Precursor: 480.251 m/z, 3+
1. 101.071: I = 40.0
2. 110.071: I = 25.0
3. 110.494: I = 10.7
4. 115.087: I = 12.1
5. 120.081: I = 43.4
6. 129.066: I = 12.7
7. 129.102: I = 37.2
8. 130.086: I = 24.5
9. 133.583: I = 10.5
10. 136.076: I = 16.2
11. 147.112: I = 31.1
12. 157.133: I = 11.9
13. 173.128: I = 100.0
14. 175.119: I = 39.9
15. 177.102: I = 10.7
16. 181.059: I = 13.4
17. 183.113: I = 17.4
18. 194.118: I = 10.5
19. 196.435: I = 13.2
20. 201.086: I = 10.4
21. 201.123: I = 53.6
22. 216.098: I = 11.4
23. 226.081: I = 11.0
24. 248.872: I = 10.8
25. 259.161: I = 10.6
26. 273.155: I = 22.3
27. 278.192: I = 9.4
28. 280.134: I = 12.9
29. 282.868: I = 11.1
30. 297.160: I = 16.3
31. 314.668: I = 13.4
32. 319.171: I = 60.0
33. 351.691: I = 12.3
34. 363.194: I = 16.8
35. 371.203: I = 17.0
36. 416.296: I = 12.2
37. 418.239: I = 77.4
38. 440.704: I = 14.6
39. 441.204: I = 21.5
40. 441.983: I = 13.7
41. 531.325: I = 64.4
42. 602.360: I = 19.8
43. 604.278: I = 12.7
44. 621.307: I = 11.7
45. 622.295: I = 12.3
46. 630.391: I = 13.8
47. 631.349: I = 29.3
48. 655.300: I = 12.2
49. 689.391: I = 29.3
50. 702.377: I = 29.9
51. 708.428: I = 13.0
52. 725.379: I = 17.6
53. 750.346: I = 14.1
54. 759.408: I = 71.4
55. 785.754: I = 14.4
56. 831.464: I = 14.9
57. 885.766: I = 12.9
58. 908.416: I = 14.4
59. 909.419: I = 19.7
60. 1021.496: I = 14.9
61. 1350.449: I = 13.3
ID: GRSFSSQSAIVGSR
Estimated probability: 0.99
Elemental formula: C59H99N21O21 | Intensity explained: 32% | From protein: Keratin 5 (LOC115584555, A0A671UA90) | Residues: 44-57 | Taxon: Sparus aurata | Termini: one end was not made by the enzyme
Peak labels:
Imm-Q 101.071
Imm-F 120.081
y1 175.119
y3 319.171
y4 418.239
y5 531.325
y6 602.360
b6-H2O 604.278
b6 622.295
y7 689.391
b7 750.346
b9 908.416
b10 1021.496

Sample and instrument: Species sampled: Sparus aurata. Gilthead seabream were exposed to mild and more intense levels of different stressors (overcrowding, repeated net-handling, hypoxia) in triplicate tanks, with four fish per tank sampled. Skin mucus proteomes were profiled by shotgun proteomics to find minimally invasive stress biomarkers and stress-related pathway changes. The sample: material: skin mucus; treatment: hypoxia. The digesting enzyme was trypsin. The mass spectrometer was Q Exactive.